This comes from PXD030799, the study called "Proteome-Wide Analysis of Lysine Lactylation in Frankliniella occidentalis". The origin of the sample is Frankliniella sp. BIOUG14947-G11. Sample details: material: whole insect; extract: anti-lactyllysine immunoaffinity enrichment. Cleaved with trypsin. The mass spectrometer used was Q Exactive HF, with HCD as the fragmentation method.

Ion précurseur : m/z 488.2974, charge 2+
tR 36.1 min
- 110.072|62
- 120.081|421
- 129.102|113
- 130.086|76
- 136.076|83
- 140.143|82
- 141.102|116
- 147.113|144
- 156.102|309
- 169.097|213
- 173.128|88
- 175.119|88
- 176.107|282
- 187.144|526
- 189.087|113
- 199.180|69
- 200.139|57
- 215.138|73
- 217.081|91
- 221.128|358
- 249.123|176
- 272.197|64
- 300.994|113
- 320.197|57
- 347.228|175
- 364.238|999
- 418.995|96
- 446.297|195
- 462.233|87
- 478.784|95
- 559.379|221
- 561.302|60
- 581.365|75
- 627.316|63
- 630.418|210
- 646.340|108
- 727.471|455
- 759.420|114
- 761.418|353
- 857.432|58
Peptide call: FTPALVK[Lactyl]K
P(correct): 0.90
Theoretical neutral mass: 974.5801 Da
Mass error: +0.2 ppm
Intensity explained: 55%
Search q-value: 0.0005
Peak identities:
- 110.072|62 <?>
- 120.081|421 <imm(F)>
- 129.102|113 <y1-18>
- 130.086|76 <y1-17>
- 136.076|83 <?>
- 140.143|82 <?>
- 141.102|116 <int(PA-28)>
- 147.113|144 <y1>
- 156.102|309 <?>
- 169.097|213 <int(PA)>
- 173.128|88 <?>
- 175.119|88 <?>
- 176.107|282 <?>
- 187.144|526 <?>
- 189.087|113 <?>
- 199.180|69 <?>
- 200.139|57 <?>
- 215.138|73 <?>
- 217.081|91 <?>
- 221.128|358 <a2>
- 249.123|176 <b2>
- 272.197|64 <?>
- 300.994|113 <?>
- 320.197|57 <?>
- 347.228|175 <y2>
- 364.238|999 <y6^2+>
- 418.995|96 <?>
- 446.297|195 <y3>
- 462.233|87 <?>
- 478.784|95 <?>
- 559.379|221 <y4>
- 561.302|60 <?>
- 581.365|75 <int(PALVK[Lactyl])>
- 627.316|63 <?>
- 630.418|210 <y5>
- 646.340|108 <?>
- 727.471|455 <y6>
- 759.420|114 <?>
- 761.418|353 <?>
- 857.432|58 <?>